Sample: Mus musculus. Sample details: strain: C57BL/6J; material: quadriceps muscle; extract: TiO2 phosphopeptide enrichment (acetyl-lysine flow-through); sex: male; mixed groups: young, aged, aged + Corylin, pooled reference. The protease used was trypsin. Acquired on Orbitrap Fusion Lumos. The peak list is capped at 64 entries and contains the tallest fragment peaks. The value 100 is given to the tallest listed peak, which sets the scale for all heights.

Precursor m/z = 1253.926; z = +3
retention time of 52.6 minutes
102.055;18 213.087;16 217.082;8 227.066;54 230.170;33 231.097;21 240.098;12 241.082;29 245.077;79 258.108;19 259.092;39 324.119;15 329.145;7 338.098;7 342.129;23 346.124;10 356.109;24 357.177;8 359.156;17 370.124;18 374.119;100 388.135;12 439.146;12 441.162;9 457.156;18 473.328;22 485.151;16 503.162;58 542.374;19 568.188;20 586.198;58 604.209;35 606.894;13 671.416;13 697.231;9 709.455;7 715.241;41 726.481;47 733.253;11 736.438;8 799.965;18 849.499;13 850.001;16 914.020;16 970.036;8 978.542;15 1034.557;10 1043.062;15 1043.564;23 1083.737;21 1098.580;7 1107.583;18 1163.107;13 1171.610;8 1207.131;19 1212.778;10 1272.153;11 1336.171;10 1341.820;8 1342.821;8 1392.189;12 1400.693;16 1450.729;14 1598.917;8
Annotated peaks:
- y2, 473.328
- y4, 726.481
- y5, 1083.737
- y5^2, 542.374
- y6, 1212.778
- y6^2, 606.894
- y7, 1341.820
- y7^2, 671.416
- y9, 1598.917
- y9^2, 799.965
- y10^2, 849.499
- y11^2, 914.020
- y12^2, 978.542
- y13^2, 1043.062
- y14^2, 1107.583
- y15^2, 1171.610
- y16^2, 1207.131
- y18^2, 1336.171
- y19^2, 1400.693
- b2, 245.077
- b3, 374.119
- b4, 503.162
- b5, 604.209
- b6, 733.253
- y4-NH3, 709.455
- y12-NH3^2, 970.036
- y13-NH3^2, 1034.557
- y14-H2O^2, 1098.580
- y15-NH3^2, 1163.107
- y19-NH3^2, 1392.189
- b2-H2O, 227.066
- b3-H2O, 356.109
- b4-H2O, 485.151
- b5-H2O, 586.198
- b6-H2O, 715.241
- a1, 102.055
- a2, 217.082
- a3, 346.124
- internal ET-H2O, 213.087
- internal ET, 231.097
- internal EQ-H2O, 240.098
- internal EE-H2O, 241.082
- internal EQ, 258.108
- internal EE, 259.092
- internal EAQ, 329.145
- internal EQV, 357.177
- internal TEQ, 359.156
- internal EEE-H2O, 370.124
- internal EEE, 388.135
- tag ion, 230.170
- y10^2 13C, 850.001
- y13^2 13C, 1043.564
- y7 13C, 1342.821
Assignment: (+42.01)-SDEETEQVEEEAQEEEEVQEEEK(+229.16)PRPK(+229.16)
Certainty: secure, 99%
Modified residues: acetylation on the N-terminus, a TMT 6/10/11-plex tag on K23 and a TMT 6/10/11-plex tag on K27
Formula: C150[13C]8H249N37[15N]2O66
Intensity explained: 89%
Bond coverage: 20 of 26
Taxon: Mus musculus
Order not shown by the fragments: S1-D2, Q7-V8, Q19-E20, P24-R25, P26-K27